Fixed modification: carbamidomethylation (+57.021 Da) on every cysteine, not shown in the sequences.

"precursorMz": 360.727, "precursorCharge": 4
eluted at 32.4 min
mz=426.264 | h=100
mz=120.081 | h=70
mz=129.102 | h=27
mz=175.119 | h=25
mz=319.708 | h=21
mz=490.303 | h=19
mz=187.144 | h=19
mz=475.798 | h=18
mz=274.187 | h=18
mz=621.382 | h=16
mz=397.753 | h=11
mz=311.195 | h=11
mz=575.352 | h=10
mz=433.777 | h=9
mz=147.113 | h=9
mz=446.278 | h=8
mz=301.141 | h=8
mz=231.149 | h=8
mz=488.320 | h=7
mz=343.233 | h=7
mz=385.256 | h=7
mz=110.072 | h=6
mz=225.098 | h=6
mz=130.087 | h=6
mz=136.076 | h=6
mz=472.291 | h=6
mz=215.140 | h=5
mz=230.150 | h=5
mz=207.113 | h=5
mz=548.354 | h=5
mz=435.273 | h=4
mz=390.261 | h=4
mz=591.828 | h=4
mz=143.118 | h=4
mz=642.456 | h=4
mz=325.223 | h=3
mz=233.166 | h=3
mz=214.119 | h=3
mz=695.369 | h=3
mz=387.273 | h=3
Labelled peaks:
120.081 imm F
175.119 y1
187.144 internal-TI-CO
214.119 internal-VGG
215.140 internal-TI
230.150 b2
311.195 y5-NH3 2+
319.708 y5 2+
325.223 b3-H2O
343.233 b3
385.256 y3
397.753 y7 2+
426.264 y8 2+
472.291 b4-H2O
475.798 y9 2+
490.303 b4
621.382 y5-NH3
Leading candidate: KTIFVGGVPRPLR
Assignment confidence: 0.99
Theoretical neutral mass: 1438.8773 Da
Intensity explained: 68%
Order not fixed by the main ion series: K1-T2, G7-V8, P9-R10, P11-L12

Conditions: In terms of species, the sample is from Homo sapiens. Experimental condition: strain: HEK293T; medium: DMEM with 10% fetal calf serum and 2 mM glutamine; method: Q Exactive, HCD, label-free. The digest was prepared with trypsin. Peptides were fragmented with HCD.